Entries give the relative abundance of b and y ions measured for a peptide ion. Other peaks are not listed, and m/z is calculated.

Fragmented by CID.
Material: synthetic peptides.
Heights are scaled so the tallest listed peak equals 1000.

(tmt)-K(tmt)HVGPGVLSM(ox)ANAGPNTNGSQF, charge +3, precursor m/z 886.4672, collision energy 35
ion at 294.145, 34 <y2>
ion at 362.747, 46 <b2(2+)>
ion at 412.281, 57 <b3(2+)>
ion at 438.198, 23 <y4>
ion at 440.792, 34 <b4(2+)>
ion at 489.318, 11 <b5(2+)>
ion at 517.829, 46 <b6(2+)>
ion at 552.241, 46 <y5>
ion at 567.363, 207 <b7(2+)>
ion at 587.428, 34 <b1>
ion at 623.905, 207 <b8(2+)>
ion at 653.289, 69 <y6>
ion at 667.421, 103 <b9(2+)>
ion at 724.487, 57 <b2>
ion at 740.939, 264 <b10(2+)>
ion at 767.332, 80 <y7>
ion at 776.458, 241 <b11(2+)>
ion at 823.555, 80 <b3>
ion at 833.479, 598 <b12(2+)>
ion at 864.385, 356 <y8>
ion at 868.998, 1000 <b13(2+)>
ion at 897.508, 586 <b14(2+)>
ion at 921.406, 287 <y9>
ion at 946.035, 34 <b15(2+)>
ion at 992.443, 149 <y10>
ion at 1003.056, 471 <b16(2+)>
ion at 1035.987, 34 <y21(2+)>
ion at 1053.580, 218 <b17(2+)>
ion at 1106.486, 80 <y11>
ion at 1110.602, 494 <b18(2+)>
ion at 1133.719, 23 <b7>
ion at 1139.112, 218 <b19(2+)>
ion at 1177.523, 46 <y12>
ion at 1182.628, 264 <b20(2+)>
ion at 1246.804, 34 <b8>
ion at 1411.591, 34 <y14>
ion at 1524.675, 23 <y15>